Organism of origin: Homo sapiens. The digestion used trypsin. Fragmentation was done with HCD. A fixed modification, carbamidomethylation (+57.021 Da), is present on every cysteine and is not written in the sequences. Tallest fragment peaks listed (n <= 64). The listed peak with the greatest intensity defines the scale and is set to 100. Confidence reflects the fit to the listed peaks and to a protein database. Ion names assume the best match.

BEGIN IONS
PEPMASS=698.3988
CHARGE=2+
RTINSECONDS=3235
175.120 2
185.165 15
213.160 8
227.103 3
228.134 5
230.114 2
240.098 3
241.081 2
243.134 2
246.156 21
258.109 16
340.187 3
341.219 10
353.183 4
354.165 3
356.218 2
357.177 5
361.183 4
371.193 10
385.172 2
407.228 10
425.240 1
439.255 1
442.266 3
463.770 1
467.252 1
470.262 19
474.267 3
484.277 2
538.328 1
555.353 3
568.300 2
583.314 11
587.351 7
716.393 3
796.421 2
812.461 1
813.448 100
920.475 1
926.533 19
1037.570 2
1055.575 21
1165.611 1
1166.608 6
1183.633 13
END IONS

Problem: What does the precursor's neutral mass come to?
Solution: With 1.00728 as the proton mass, (m/z − 1.00728) × 2 = 1394.783 Da.

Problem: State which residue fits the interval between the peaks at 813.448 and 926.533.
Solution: Here the gap is 113.085, a match for leucine or isoleucine (L/I) with its residue mass of 113.084.

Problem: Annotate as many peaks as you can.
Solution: 813.448 (y7) | 246.156 (y2) | 1055.575 (y9) | 926.533 (y8) | 470.262 (b4) | 258.109 (int QE) | 185.165 (a2) | 1183.633 (y10) | 583.314 (y10-H2O 2+) | 341.219 (b3) | 371.193 (int QEL) | 407.228 (y7 2+) | 213.160 (b2) | 587.351 (y5) | 1166.608 (y10-NH3) | 357.177 (int VQE) | 228.134 (int VQ) | 361.183 (y3) | 353.183 (int QEL-H2O) | 474.267 (y4) | 442.266 (a4) | 227.103 (int PQ[+0.9840]) | 240.098 (int QE-H2O) | 340.187 (int ELP) | 716.393 (y6) | 568.300 (int PQ[+0.9840]LLD) | 175.120 (y1) | 243.134 (int EL) | 356.218 (int Q[+0.9840]LL) | 230.114 (int QE-CO) | 1037.570 (y9-H2O) | 796.421 (y7-NH3) | 463.770 (y8 2+)

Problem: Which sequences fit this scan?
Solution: IVQELPQ[+0.9840]LLDAR
Confidence in the match: 0.99
Competing matches: -

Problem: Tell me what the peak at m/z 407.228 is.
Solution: The ion observed at m/z 407.228 is y7 2+. It represents the last 7 residues (PQLLDAR), charge 2+.

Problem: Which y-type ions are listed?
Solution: y1, y2, y3, y4, y5, y6, y7, y8, y9 and y10.

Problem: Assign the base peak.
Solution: m/z 813.448 is labelled y7, which refers to the last 7 residues (PQLLDAR), charge 1+.